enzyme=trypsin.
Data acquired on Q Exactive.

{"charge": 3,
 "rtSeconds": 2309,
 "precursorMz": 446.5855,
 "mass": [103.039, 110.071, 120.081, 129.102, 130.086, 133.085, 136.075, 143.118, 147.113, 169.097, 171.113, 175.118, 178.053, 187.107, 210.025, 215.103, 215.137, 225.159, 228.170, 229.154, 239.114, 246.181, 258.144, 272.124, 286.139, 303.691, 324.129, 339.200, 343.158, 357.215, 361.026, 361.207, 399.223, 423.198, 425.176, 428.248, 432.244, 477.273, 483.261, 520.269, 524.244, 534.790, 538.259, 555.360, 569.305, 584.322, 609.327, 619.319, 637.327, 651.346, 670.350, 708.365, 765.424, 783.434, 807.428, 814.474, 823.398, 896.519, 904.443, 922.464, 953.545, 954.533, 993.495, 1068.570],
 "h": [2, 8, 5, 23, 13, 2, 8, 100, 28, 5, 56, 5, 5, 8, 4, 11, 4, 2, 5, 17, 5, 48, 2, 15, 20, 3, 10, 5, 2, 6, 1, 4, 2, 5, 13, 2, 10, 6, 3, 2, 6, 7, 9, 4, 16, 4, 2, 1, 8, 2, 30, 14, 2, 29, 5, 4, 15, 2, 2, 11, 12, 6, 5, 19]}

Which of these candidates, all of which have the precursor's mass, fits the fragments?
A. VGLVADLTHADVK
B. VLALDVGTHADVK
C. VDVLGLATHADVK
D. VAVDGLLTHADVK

D - VAVDGLLTHADVK. Totals of matched b and y ions: 9 for A, 6 for B, 7 for C and 14 for D.

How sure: almost certain, 99%
Marked peaks: 143.118 -> a2 | 171.113 -> b2 | 246.181 -> y2 | 670.350 -> y6 | 783.434 -> y7 | 147.113 -> y1 | 129.102 -> y1-H2O | 286.139 -> internal AVD | 1068.570 -> y10 | 229.154 -> y2-NH3 | 569.305 -> y5 | 272.124 -> internal VDG | 130.086 -> y1-NH3 | 425.176 -> internal THAD | 953.545 -> y9 | 215.103 -> internal VD | 432.244 -> y4 | 324.129 -> internal HAD | 110.071 -> immonium H | 187.107 -> internal VD-CO | 534.790 -> y10^2+ | 477.273 -> y9^2+ | 228.170 -> y2-H2O | 423.198 -> internal HADV | 239.114 -> internal TH | 361.207 -> y3 | 584.322 -> y11^2+ | 215.137 -> internal LT | 343.158 -> internal AVDG | 765.424 -> y7-H2O | 896.519 -> y8 | 399.223 -> internal DGLL